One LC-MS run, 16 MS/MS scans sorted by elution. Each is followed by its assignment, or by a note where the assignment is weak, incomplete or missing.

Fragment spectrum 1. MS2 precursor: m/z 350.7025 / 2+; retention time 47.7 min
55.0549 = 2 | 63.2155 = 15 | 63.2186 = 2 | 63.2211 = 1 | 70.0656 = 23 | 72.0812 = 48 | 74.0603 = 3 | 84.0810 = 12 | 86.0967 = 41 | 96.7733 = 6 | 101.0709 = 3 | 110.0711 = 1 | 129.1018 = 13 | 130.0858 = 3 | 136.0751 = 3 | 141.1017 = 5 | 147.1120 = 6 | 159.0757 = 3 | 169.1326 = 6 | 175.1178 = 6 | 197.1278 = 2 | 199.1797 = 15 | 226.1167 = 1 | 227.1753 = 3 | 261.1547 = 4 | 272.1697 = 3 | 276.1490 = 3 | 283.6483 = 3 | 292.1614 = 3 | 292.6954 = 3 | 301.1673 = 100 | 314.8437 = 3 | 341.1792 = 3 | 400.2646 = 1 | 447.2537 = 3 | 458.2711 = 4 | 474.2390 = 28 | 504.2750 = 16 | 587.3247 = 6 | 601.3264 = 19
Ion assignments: 147.1120 [y1], 261.1547 [y2], 447.2537 [y4], 504.2750 [y5], 601.3264 [y6], 301.1673 [y6^2+], 197.1278 [b2], 341.1792 [b4], 129.1018 [y1-H2O], 130.0858 [y1-NH3], 292.1614 [y6-H2O^2+], 169.1326 [a2], 70.0656 [immonium P], 72.0812 [immonium V], 84.0810 [immonium K-NH3]
Proposed peptide: VPGSVNK (0.99)
PTMs: none; Precursor mass error: -1.6 ppm

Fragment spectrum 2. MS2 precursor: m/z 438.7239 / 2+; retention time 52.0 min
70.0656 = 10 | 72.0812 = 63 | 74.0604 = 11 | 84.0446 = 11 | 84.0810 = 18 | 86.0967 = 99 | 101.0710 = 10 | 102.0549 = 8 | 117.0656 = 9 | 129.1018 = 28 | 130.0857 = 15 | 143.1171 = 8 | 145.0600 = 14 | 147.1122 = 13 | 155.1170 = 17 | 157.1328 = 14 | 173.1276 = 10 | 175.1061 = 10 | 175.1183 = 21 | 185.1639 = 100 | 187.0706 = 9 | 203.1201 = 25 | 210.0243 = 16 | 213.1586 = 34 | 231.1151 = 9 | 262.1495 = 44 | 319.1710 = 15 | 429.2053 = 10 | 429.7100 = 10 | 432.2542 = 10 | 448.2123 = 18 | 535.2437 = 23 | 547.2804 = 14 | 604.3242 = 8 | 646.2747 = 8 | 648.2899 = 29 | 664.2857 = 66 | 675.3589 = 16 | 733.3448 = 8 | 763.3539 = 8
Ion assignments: 175.1183 [y1], 262.1495 [y2], 448.2123 [y4], 535.2437 [y5], 664.2857 [y6], 763.3539 [y7], 213.1586 [b2], 646.2747 [y6-H2O], 185.1639 [a2], 187.0706 [internal-AD], 72.0812 [immonium V], 84.0446 [immonium E-H2O], 86.0967 [immonium L/I], 102.0549 [immonium E]
Proposed peptide: LVESADSR (0.99)
PTMs: none; Precursor mass error: -1.8 ppm

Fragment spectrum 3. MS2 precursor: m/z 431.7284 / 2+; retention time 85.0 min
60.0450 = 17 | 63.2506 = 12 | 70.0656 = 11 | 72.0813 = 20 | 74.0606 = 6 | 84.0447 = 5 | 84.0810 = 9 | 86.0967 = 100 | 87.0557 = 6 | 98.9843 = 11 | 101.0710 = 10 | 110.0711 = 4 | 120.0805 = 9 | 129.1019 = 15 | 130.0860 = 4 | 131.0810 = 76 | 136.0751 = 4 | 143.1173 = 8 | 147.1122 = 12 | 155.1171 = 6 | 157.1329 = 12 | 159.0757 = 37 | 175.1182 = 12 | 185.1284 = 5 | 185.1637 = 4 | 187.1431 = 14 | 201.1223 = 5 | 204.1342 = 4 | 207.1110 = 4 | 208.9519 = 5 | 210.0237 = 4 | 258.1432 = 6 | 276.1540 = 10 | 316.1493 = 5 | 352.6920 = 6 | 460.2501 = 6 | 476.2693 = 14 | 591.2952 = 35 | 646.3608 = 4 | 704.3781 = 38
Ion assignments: 147.1122 [y1], 276.1540 [y2], 476.2693 [y4], 591.2952 [y5], 704.3781 [y6], 352.6920 [y6^2+], 159.0757 [b2], 129.1019 [y1-H2O], 130.0860 [y1-NH3], 258.1432 [y2-H2O], 60.0450 [a1], 131.0810 [a2], 157.1329 [internal-AI-CO], 185.1284 [internal-AI], 201.1223 [internal-SI], 316.1493 [internal-IDS], 84.0447 [immonium E-H2O], 84.0810 [immonium K-NH3], 86.0967 [immonium L/I]
Proposed peptide: SAIDSIEK (0.99)
PTMs: none; Precursor mass error: -2.4 ppm

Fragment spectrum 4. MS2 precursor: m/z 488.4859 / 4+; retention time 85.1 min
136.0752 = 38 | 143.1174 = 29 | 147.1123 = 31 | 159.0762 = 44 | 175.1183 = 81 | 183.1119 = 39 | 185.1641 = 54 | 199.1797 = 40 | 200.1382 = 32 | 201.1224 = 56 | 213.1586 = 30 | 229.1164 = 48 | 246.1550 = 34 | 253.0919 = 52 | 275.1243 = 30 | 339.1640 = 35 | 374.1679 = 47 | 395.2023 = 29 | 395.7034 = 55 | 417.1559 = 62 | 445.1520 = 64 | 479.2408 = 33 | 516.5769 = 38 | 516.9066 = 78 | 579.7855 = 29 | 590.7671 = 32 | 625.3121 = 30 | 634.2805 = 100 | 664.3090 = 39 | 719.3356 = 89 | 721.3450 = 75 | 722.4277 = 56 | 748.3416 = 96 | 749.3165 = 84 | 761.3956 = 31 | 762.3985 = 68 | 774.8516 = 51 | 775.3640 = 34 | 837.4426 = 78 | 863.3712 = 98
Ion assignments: 175.1183 [y1], 246.1550 [y2], 590.7671 [y10^2+], 634.2805 [y11^2+], 719.3356 [y13^2+], 159.0762 [b2], 774.8516 [y14-NH3^2+]
Proposed peptide: SAQVQGLSSDHSLHEEAR (0.90)
PTMs: none; Precursor mass error: -2.4 ppm

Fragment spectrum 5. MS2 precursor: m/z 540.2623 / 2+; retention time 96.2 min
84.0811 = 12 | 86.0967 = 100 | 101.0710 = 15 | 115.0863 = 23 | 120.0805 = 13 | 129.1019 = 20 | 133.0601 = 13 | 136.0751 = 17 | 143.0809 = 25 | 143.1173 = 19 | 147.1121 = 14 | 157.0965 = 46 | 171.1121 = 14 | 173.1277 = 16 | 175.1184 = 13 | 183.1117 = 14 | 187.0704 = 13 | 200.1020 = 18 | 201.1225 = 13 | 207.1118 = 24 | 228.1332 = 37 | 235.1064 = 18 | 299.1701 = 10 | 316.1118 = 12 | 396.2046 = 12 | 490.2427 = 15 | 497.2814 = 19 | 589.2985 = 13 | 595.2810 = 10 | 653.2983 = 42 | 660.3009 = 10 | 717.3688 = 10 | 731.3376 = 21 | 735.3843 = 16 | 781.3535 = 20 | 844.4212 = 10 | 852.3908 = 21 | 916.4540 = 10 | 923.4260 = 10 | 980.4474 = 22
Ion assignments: 147.1121 [y1], 653.2983 [y5], 781.3535 [y6], 852.3908 [y7], 923.4260 [y8], 980.4474 [y9], 157.0965 [b2], 228.1332 [b3], 299.1701 [b4], 589.2985 [y5-CH4SO], 916.4540 [y9-CH4SO], 129.1019 [a2], 115.0863 [internal-AA-CO], 143.0809 [internal-AA], 200.1020 [internal-AQ], 84.0811 [immonium K-NH3], 86.0967 [immonium L/I], 101.0710 [immonium Q]
Proposed peptide: VGAAQIDM[Oxidation]MK (0.50); VGAAQIDMM[Oxidation]K (0.45)
Localization is not certain.

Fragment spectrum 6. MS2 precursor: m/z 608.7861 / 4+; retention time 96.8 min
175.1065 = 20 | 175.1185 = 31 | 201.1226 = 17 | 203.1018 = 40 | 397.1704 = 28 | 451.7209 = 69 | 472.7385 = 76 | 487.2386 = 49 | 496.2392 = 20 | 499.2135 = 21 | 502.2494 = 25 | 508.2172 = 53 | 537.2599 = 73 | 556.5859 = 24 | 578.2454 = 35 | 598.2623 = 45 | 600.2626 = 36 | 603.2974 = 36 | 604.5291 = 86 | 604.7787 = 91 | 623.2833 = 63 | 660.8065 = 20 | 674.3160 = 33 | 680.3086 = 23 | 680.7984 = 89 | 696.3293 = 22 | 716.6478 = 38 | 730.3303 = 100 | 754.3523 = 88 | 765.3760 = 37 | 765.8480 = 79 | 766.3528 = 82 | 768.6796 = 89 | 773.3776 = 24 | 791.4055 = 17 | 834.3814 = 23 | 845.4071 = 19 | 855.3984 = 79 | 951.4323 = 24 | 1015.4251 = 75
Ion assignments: 175.1185 [y1], 472.7385 [y9^2+], 537.2599 [y10^2+], 623.2833 [y12^2+], 680.7984 [y13^2+], 730.3303 [y14^2+], 765.8480 [y15^2+], 834.3814 [y16^2+], 556.5859 [y16^3+], 716.6478 [y20^3+], 768.6796 [y22^3+], 765.3760 [b7], 451.7209 [b8^2+], 487.2386 [b9^2+], 680.3086 [b13^2+], 604.5291 [precursor-NH3^4+], 604.7787 [precursor-NH3^4+ isotope], 766.3528 [y15^2+ isotope]
Proposed peptide: KGVSYTEHAVDGDEPGRDAMAAR (0.90)
PTMs: none; Precursor mass error: -1.4 ppm

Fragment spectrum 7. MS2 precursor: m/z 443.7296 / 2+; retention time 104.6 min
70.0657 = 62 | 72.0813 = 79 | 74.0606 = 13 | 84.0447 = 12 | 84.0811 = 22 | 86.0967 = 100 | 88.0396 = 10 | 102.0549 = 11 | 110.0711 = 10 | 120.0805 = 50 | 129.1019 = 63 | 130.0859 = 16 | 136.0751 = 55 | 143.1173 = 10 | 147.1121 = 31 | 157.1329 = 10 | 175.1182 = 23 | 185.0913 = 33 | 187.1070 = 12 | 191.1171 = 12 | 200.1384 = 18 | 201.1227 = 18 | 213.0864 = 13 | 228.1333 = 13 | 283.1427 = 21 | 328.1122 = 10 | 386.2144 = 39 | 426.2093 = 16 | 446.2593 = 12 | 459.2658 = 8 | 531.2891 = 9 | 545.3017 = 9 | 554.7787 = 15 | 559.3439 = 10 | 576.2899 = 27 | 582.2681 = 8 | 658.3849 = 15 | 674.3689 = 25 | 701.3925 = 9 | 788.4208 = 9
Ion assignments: 147.1121 [y1], 446.2593 [y4], 559.3439 [y5], 674.3689 [y6], 386.2144 [y7^2+], 213.0864 [b2], 328.1122 [b3], 129.1019 [y1-H2O], 130.0859 [y1-NH3], 88.0396 [a1], 185.0913 [a2], 70.0657 [immonium P], 84.0811 [immonium K-NH3], 86.0967 [immonium L/I]
Proposed peptide: DPDIDAIK (0.99)
PTMs: none; Precursor mass error: +0.3 ppm

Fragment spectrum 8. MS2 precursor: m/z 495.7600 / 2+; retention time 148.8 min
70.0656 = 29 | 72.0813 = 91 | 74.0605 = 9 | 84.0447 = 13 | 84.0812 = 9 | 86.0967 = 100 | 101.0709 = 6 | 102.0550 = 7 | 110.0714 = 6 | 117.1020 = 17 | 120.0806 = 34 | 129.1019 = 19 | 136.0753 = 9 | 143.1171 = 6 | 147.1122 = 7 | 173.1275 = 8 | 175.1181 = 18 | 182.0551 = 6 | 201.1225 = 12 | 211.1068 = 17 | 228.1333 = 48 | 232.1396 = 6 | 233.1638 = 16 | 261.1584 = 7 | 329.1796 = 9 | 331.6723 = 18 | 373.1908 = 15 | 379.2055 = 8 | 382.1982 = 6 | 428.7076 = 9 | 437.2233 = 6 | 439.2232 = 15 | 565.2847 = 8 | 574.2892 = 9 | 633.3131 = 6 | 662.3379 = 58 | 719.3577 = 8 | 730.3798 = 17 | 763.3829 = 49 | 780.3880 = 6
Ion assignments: 175.1181 [y1], 232.1396 [y2], 379.2055 [y3], 565.2847 [y4], 662.3379 [y5], 331.6723 [y5^2+], 763.3829 [y6], 382.1982 [y6^2+], 228.1333 [b2], 329.1796 [b3], 373.1908 [y6-H2O^2+], 437.2233 [y7-H2O^2+], 211.1068 [b2-NH3], 70.0656 [immonium P], 72.0813 [immonium V], 74.0605 [immonium T], 84.0447 [immonium Q-NH3], 101.0709 [immonium Q], 120.0806 [immonium F]
Proposed peptide: VQTPWFGR (0.99)
PTMs: none; Precursor mass error: -2.9 ppm

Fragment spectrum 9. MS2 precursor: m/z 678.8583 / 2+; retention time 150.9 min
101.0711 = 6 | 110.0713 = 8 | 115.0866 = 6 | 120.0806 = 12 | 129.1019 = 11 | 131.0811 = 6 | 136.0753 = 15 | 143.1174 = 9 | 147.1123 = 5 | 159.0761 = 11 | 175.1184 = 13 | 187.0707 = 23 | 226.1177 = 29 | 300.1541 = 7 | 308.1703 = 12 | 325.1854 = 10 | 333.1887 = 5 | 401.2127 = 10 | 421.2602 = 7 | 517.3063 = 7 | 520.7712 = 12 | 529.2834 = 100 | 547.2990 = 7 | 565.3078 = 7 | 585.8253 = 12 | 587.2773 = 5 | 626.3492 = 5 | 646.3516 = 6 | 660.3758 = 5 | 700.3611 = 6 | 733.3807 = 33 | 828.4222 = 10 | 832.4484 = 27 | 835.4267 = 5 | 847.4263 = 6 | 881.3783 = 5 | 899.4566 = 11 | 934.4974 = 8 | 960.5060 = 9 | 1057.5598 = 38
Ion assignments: 175.1184 [y1], 333.1887 [y3], 517.3063 [y5], 646.3516 [y6], 733.3807 [y7], 832.4484 [y8], 960.5060 [y9], 1057.5598 [y10], 529.2834 [y10^2+], 585.8253 [y11^2+], 187.0707 [b2], 300.1541 [b3], 520.7712 [y10-NH3^2+], 159.0761 [a2], 226.1177 [internal-PQ], 325.1854 [internal-PQV], 101.0711 [immonium Q]
Proposed peptide: GELPQVSEALASR (0.99)
PTMs: none; Precursor mass error: -1.8 ppm

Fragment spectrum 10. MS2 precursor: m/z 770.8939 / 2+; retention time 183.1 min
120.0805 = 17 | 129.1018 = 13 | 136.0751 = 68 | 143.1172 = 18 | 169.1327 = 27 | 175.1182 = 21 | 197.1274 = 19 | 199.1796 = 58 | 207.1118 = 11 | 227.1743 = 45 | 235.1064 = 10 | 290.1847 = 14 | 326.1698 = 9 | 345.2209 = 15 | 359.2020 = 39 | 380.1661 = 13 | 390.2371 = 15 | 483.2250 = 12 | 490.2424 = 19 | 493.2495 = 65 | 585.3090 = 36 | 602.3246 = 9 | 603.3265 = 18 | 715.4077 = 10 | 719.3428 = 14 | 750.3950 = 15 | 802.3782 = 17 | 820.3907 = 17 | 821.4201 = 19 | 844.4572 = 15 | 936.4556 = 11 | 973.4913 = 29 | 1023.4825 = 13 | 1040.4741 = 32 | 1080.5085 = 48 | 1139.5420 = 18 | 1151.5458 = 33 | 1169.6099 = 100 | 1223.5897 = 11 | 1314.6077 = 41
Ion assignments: 175.1182 [y1], 359.2020 [y3], 490.2424 [y4], 603.3265 [y5], 750.3950 [y6], 936.4556 [y8], 1023.4825 [y9], 1080.5085 [y10], 1151.5458 [y11], 1314.6077 [y12], 227.1743 [b2], 390.2371 [b3], 585.3090 [y5-H2O], 199.1796 [a2], 207.1118 [internal-YA-CO], 235.1064 [internal-YA], 120.0805 [immonium F], 136.0751 [immonium Y]
Proposed peptide: LIYAGSDAFLMPSR (0.99)
PTMs: none; Precursor mass error: -1.5 ppm

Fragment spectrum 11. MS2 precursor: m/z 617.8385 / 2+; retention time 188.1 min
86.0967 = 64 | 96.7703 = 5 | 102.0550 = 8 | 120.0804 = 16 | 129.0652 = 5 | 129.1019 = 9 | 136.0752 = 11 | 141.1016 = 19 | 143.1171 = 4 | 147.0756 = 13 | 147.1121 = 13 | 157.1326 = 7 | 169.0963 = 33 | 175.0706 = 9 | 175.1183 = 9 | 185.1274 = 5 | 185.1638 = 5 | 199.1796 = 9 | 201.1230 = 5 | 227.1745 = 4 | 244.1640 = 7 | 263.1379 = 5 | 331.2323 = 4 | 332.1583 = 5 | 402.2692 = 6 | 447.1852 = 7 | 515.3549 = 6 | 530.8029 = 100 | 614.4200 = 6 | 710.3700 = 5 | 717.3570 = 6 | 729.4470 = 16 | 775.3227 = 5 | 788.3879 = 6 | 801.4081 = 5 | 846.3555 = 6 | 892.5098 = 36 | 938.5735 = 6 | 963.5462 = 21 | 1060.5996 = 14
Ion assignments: 147.1121 [y1], 331.2323 [y3], 402.2692 [y4], 515.3549 [y5], 614.4200 [y6], 729.4470 [y7], 892.5098 [y8], 963.5462 [y9], 1060.5996 [y10], 530.8029 [y10^2+], 175.0706 [b2], 129.1019 [y1-H2O], 147.0756 [a2], 141.1016 [internal-PA-CO], 157.1326 [internal-IA-CO], 169.0963 [internal-PA], 185.1274 [internal-IA], 332.1583 [internal-PAY], 447.1852 [internal-PAYD], 86.0967 [immonium L/I], 136.0752 [immonium Y]
Proposed peptide: SSPAYDVIAALK (0.99)
PTMs: none; Precursor mass error: +1.6 ppm

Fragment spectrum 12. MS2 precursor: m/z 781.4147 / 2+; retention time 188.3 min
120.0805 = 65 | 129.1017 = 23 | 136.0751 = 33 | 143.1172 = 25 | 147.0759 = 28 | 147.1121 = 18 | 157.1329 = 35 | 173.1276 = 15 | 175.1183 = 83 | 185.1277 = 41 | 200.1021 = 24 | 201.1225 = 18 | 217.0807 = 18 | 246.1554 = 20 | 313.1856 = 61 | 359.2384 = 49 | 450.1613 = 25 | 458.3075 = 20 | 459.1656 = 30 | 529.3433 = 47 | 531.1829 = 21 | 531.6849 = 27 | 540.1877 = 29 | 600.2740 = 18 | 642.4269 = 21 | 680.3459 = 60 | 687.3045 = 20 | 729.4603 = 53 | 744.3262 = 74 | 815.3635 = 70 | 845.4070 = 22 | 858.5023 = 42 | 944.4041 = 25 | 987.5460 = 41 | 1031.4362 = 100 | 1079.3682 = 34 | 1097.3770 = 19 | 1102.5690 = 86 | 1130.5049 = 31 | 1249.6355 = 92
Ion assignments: 175.1183 [y1], 246.1554 [y2], 359.2384 [y3], 458.3075 [y4], 529.3433 [y5], 642.4269 [y6], 729.4603 [y7], 858.5023 [y8], 987.5460 [y9], 1102.5690 [y10], 1249.6355 [y11], 185.1277 [b2], 313.1856 [b3], 680.3459 [y12-H2O^2+], 157.1329 [a2], 173.1276 [internal-SI-CO], 200.1021 [internal-AQ], 201.1225 [internal-SI], 217.0807 [internal-ES], 120.0805 [immonium F]
Proposed peptide: LAQFDEESIAVLAR (0.99)
PTMs: none; Precursor mass error: +0.0 ppm
Probably mixed in: M[Oxidation]ETTQGDC[Carbamidomethyl]SALVSEAGSYFDR [z=3] - 600.2740 [y4], 687.3045 [y5], 744.3262 [y6], 815.3635 [y7], 944.4041 [y8], 1031.4362 [y9], 1097.3770 [b10], 1130.5049 [y10]

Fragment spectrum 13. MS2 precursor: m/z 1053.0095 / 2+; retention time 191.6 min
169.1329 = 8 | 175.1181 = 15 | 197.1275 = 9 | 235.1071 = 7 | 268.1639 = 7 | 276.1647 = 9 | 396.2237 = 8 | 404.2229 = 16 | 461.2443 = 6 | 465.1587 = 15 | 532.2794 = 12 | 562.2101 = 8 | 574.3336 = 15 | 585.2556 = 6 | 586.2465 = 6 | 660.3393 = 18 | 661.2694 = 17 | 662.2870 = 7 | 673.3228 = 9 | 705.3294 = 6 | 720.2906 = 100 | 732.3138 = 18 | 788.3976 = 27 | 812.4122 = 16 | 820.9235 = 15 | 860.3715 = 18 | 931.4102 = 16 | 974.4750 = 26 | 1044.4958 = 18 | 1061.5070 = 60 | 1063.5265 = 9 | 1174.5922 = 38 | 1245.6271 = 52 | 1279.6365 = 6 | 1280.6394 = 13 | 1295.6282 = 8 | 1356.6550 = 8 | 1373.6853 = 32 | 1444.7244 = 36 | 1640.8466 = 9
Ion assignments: 175.1181 [y1], 276.1647 [y2], 404.2229 [y4], 532.2794 [y5], 660.3393 [y6], 788.3976 [y7], 974.4750 [y8], 1061.5070 [y9], 1174.5922 [y10], 1245.6271 [y11], 1373.6853 [y12], 1444.7244 [y13], 1640.8466 [y15], 820.9235 [y15^2+], 235.1071 [b2], 465.1587 [b4], 562.2101 [b5], 732.3138 [b7], 860.3715 [b8], 931.4102 [b9], 1044.4958 [b10], 1356.6550 [y12-NH3], 812.4122 [y15-NH3^2+], 169.1329 [internal-PV-CO], 197.1275 [internal-PV], 268.1639 [internal-PVA], 396.2237 [internal-PVAQ]
Proposed peptide: FSDDPVAQALSWQQQGATR (0.99)
PTMs: none; Precursor mass error: +3.4 ppm

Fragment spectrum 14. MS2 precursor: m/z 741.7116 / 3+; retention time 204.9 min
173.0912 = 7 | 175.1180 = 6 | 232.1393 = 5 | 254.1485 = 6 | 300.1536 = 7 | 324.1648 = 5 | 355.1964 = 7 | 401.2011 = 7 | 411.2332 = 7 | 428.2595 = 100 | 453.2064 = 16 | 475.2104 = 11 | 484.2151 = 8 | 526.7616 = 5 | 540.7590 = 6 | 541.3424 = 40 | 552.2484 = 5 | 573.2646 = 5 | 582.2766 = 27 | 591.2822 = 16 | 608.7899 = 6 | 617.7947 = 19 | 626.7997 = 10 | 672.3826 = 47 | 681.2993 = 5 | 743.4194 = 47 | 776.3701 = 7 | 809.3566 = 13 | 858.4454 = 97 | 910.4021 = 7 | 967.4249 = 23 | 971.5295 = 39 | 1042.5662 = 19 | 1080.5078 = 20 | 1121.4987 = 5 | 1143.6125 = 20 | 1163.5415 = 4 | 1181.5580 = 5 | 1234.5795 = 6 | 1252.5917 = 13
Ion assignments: 175.1180 [y1], 232.1393 [y2], 428.2595 [y4], 541.3424 [y5], 672.3826 [y6], 743.4194 [y7], 858.4454 [y8], 971.5295 [y9], 1042.5662 [y10], 1143.6125 [y11], 324.1648 [b3], 453.2064 [b4], 681.2993 [b6], 809.3566 [b7], 910.4021 [b8], 967.4249 [b9], 484.2151 [b9^2+], 1080.5078 [b10], 540.7590 [b10^2+], 1181.5580 [b11], 591.2822 [b11^2+], 1252.5917 [b12], 626.7997 [b12^2+], 776.3701 [b15^2+], 411.2332 [y4-NH3], 475.2104 [b9-H2O^2+], 1163.5415 [b11-H2O], 582.2766 [b11-H2O^2+], 1234.5795 [b12-H2O], 617.7947 [b12-H2O^2+], 173.0912 [internal-TA], 254.1485 [internal-PVG], 300.1536 [internal-AID], 401.2011 [internal-TAID]
Proposed peptide: SVHEPMQTGITAIDAMIPVGR (0.99)
PTMs: none; Precursor mass error: -2.6 ppm

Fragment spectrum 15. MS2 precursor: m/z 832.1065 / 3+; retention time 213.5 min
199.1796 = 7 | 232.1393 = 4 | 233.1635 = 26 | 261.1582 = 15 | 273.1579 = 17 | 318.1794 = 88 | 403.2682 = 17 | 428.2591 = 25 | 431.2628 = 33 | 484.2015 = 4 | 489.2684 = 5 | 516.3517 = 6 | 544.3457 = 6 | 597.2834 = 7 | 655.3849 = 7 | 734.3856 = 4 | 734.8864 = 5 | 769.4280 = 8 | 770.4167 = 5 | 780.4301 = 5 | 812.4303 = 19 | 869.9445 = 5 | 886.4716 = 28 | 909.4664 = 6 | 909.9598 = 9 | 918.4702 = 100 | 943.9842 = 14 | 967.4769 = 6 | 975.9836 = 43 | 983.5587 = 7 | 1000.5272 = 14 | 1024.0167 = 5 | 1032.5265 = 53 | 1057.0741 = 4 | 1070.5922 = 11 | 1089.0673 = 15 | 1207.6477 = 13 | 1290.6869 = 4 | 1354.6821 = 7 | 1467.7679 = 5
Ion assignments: 232.1393 [y2], 428.2591 [y4], 655.3849 [y6], 769.4280 [y7], 983.5587 [y9], 1070.5922 [y10], 1207.6477 [y11], 1354.6821 [y12], 1467.7679 [y13], 734.3856 [y13^2+], 812.4303 [y15^2+], 869.9445 [y16^2+], 918.4702 [y17^2+], 975.9836 [y18^2+], 1032.5265 [y19^2+], 1089.0673 [y20^2+], 318.1794 [b3], 431.2628 [b4], 544.3457 [b5], 1290.6869 [y12-CH4SO], 780.4301 [y15-CH4SO^2+], 886.4716 [y17-CH4SO^2+], 909.4664 [y17-H2O^2+], 909.9598 [y17-NH3^2+], 943.9842 [y18-CH4SO^2+], 967.4769 [y18-NH3^2+], 1000.5272 [y19-CH4SO^2+], 1024.0167 [y19-NH3^2+], 1057.0741 [y20-CH4SO^2+], 403.2682 [a4], 516.3517 [a5], 233.1635 [internal-LF-CO], 261.1582 [internal-LF], 489.2684 [internal-FIID], 734.8864 [y13^2+ isotope]
Proposed peptide: GLFIIDPDGVIM[Oxidation]HSTINNLPVGR (0.99)
PTMs: oxidation on M12; Precursor mass error: -2.9 ppm

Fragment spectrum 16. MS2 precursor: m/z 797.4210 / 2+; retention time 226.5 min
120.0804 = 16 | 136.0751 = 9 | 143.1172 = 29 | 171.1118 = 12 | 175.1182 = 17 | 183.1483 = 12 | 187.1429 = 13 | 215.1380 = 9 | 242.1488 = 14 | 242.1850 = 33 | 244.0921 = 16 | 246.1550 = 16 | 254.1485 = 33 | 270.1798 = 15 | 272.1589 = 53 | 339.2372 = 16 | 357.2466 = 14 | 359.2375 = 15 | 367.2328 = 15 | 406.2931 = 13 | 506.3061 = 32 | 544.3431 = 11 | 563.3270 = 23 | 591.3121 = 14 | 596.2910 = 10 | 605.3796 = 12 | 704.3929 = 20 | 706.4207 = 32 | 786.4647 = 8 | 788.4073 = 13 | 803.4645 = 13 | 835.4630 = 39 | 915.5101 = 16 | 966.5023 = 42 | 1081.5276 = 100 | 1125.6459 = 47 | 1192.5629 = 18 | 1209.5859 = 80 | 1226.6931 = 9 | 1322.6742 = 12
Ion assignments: 175.1182 [y1], 246.1550 [y2], 359.2375 [y3], 506.3061 [y4], 605.3796 [y5], 706.4207 [y6], 835.4630 [y7], 966.5023 [y8], 1081.5276 [y9], 1209.5859 [y10], 1322.6742 [y11], 171.1118 [b2], 272.1589 [b3], 1192.5629 [y10-NH3], 596.2910 [y10-H2O^2+], 254.1485 [b3-H2O], 367.2328 [b4-H2O], 143.1172 [a2], 788.4073 [precursor-H2O^2+], 187.1429 [internal-TL-CO], 215.1380 [internal-TL], 242.1488 [internal-LQ], 244.0921 [internal-QD], 120.0804 [immonium F]
Proposed peptide: LGTLQDMETVFLAR (0.99)
PTMs: none; Precursor mass error: +2.6 ppm

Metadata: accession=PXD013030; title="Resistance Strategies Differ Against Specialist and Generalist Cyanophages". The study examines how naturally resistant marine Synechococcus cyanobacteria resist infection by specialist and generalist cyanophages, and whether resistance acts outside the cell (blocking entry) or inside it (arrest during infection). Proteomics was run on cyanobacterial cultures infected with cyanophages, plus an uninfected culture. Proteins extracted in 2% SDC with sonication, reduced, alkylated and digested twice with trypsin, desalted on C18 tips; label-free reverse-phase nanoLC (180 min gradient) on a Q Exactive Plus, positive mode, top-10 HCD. Experimental condition: organism: Synechococcus; treatment: cyanophage infection. Proteolysis: trypsin. Peptides were fragmented with HCD.